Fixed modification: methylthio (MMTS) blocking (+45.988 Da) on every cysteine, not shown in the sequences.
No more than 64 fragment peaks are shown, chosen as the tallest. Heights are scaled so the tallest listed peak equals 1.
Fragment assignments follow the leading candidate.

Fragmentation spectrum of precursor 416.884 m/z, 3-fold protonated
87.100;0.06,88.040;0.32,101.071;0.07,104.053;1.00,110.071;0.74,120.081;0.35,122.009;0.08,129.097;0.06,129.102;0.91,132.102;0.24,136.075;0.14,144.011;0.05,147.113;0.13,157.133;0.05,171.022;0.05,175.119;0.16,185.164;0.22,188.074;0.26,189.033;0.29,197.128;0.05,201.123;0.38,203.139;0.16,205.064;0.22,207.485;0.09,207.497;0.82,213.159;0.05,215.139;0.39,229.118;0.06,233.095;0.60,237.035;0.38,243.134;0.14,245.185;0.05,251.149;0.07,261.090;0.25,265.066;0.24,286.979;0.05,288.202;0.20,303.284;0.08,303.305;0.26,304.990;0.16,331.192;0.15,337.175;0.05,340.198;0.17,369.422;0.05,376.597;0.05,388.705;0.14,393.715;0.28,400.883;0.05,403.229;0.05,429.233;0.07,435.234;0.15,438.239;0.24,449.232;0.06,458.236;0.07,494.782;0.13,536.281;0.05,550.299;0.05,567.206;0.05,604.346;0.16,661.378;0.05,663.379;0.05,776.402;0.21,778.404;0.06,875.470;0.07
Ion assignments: y1 +L (132.102), y2 +A (203.139), y3 +H (340.198), y6 +HAL (661.378), y6++ (331.192), y7 +D (776.402), y7++ (388.705), y8 +V (875.470), y8++ (438.239), y9++ +I (494.782), b2 +ME (261.090), y8-H2O++ (429.233), y10-H2O++ (550.299), a2 (233.095), imm(D) (88.040), imm(M) (104.053), imm(H) (110.071)
Interpretation: MEIVDHALHAL
Estimated confidence: confident
Formula: C55H89N15O16S; Theoretical neutral mass: 1247.6332 Da; Bond coverage: 7 of 10; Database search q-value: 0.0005; Neutral mass: 1247.630 Da

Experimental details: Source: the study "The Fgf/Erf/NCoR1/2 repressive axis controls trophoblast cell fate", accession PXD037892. In terms of species, the sample is from Mus musculus. Recorded for this sample: strain: TSGFP trophoblast stem cell line; material: trophoblast stem cells; genotype: Tbl1x-3xFlag overexpression; treatment: PD0325901; dose: 3 µM; extract: anti-FLAG co-immunoprecipitation of nuclear extract, on-bead digest; method: Q Exactive HF. Peptides were produced with trypsin as the protease. Fragmentation by HCD.